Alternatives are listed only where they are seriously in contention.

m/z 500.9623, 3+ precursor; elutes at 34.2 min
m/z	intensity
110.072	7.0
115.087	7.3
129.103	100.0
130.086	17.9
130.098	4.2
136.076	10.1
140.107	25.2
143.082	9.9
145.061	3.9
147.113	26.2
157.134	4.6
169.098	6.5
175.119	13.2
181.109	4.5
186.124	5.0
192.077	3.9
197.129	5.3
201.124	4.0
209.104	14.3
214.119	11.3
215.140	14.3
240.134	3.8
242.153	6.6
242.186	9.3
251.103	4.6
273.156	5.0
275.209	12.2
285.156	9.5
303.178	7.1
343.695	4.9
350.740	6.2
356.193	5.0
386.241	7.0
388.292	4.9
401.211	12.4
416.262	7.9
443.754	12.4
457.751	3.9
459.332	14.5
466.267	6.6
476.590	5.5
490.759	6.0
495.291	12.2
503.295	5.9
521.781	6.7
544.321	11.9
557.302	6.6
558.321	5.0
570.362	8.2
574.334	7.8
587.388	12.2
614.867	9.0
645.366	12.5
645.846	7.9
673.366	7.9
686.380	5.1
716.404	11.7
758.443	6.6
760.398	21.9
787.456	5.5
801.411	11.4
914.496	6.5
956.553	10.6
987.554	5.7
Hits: unassigned

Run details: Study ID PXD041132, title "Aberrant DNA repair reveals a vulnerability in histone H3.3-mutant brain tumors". Material from Homo sapiens was analysed. Conditions of this sample: strain: U2OS; material: cells (histone gel bands from total extract). The enzyme used for digestion was trypsin. Spectra were acquired by HCD fragmentation; the instrument was Q Exactive HF.